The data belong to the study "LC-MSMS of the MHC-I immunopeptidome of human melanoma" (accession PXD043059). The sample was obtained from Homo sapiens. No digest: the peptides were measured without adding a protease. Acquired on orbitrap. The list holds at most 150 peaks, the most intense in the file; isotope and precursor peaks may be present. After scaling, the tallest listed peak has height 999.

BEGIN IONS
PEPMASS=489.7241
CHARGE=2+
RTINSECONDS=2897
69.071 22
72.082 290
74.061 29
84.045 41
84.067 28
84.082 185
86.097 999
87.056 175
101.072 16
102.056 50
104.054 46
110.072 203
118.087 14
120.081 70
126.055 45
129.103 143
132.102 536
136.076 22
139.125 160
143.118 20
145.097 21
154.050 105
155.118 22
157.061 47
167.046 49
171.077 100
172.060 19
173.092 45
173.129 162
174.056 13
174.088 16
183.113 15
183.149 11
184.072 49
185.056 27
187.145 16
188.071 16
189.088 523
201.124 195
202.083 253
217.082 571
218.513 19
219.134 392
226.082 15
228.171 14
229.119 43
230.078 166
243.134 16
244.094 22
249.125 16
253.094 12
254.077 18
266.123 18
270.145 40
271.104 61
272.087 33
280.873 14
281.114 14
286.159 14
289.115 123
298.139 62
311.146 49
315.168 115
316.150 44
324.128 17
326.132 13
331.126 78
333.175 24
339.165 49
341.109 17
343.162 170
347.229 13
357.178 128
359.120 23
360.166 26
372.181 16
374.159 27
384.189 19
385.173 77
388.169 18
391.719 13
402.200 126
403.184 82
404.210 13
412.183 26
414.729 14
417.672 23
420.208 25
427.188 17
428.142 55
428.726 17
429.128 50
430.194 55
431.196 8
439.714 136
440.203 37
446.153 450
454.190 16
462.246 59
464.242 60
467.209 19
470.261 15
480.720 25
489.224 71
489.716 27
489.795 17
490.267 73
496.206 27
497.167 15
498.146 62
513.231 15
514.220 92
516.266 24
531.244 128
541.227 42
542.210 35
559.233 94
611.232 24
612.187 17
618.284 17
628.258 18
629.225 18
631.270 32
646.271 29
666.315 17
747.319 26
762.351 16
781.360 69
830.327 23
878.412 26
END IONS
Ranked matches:
1. SENDISNSI, 0.99
Calculated monoisotopic mass: 977.4302 Da
Precursor mass error: +3.6 ppm
Backbone bonds with an ion: 7 of 8
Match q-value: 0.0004
Organism: Homo sapiens
Observed mass: 977.434 Da
Fragment ions: 84.045 [immonium E-H2O], 86.097 [immonium L/I], 87.056 [immonium N], 102.056 [immonium E], 132.102 [y1], 174.088 [SN-CO internal], 184.072 [SN-H2O internal], 189.088 [a2], 201.124 [y2-H2O], 202.083 [SN internal], 217.082 [b2], 219.134 [y2], 226.082 [EN-H2O internal], 229.119 [DI internal], 230.078 [ND internal], 244.094 [EN internal], 271.104 [SNS-H2O internal], 289.115 [SNS internal], 315.168 [y3-H2O], 316.150 [y3-NH3], 331.126 [b3], 333.175 [y3], 341.109 [END-H2O internal], 343.162 [NDI internal], 359.120 [END internal], 402.200 [y4-H2O], 403.184 [y4-NH3], 420.208 [y4], 428.142 [b4-H2O], 429.128 [b4-NH3], 430.194 [NDIS internal], 431.196 [NDIS internal M+1], 446.153 [b4], 480.720 [parent-H2O²⁺], 516.266 [y5-NH3], 531.244 [a5], 541.227 [b5-H2O], 542.210 [b5-NH3], 559.233 [b5], 628.258 [b6-H2O], 646.271 [b6], 830.327 [b8-NH3]